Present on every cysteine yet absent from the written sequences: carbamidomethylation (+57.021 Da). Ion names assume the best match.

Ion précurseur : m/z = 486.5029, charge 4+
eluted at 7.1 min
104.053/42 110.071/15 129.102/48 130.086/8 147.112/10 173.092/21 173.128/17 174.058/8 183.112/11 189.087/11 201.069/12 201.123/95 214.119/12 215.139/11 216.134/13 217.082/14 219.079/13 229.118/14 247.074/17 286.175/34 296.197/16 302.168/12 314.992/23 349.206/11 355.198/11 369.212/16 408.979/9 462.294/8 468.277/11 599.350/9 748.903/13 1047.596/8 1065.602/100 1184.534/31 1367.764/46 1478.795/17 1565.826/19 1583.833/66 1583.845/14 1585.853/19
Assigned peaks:
147.112: y1 +K
349.206: y3 +TT
462.294: y4 +L
599.350: y5 +H
1065.602: y9
1367.764: y12 +SSK
748.903: y13++ +E
1583.833: y14 +S
247.074: b2 +MD
129.102: y1-H2O
130.086: y1-NH3
1047.596: y9-H2O
1478.795: y13-H2O
1565.826: y14-H2O
219.079: a2
173.128: internal LS-CO
183.112: internal LS-H2O
189.087: internal SE-CO
201.123: internal LS
215.139: internal LT
216.134: internal SK
217.082: internal SE
229.118: internal DL
104.053: imm M
110.071: imm H
Top candidate: MDLSESSKPLQQHLTTK (99%)
Share of listed intensity explained: 72%; Cleavages seen: 9 of 16; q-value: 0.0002; Observed mass: 1941.982 Da

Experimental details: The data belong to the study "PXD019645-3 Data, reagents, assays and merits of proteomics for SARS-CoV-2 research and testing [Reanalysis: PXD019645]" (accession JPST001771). Conditions of this sample: material: cells. The protein sample was treated with trypsin for digestion. The instrument used was Orbitrap Fusion Lumos.